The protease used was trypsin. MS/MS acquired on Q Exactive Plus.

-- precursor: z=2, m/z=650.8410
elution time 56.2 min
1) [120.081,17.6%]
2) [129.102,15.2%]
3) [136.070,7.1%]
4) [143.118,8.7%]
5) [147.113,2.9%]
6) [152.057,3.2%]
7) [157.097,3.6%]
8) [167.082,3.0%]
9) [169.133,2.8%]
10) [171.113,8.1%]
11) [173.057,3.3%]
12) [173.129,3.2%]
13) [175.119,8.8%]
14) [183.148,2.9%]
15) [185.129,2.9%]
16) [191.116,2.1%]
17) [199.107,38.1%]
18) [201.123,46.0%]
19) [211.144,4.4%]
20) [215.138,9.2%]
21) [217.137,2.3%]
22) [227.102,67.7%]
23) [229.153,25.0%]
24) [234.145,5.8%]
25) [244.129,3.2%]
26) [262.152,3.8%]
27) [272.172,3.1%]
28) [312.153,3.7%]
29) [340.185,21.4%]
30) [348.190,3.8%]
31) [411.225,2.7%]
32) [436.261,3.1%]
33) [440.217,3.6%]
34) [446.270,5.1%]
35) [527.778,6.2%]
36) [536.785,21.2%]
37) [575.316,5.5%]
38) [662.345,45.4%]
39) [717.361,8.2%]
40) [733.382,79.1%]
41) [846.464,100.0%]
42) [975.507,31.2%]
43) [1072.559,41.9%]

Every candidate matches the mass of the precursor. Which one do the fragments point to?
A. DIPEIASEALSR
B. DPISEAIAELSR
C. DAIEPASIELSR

A fits best. Ion matches (b and y): 10 for A, 4 for B and 2 for C.

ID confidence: 0.99
Annotated peaks:
175.119 y1
183.148 int. IP-CO
185.129 int. IA
199.107 int. PE-CO
201.123 a2
211.144 int. IP
227.102 int. PE
262.152 y2
340.185 int. IPE
411.225 int. PEIA
446.270 y4
527.778 y10-H2O^2
536.785 y10^2
575.316 y5
662.345 y6
733.382 y7
846.464 y8
975.507 y9
1072.559 y10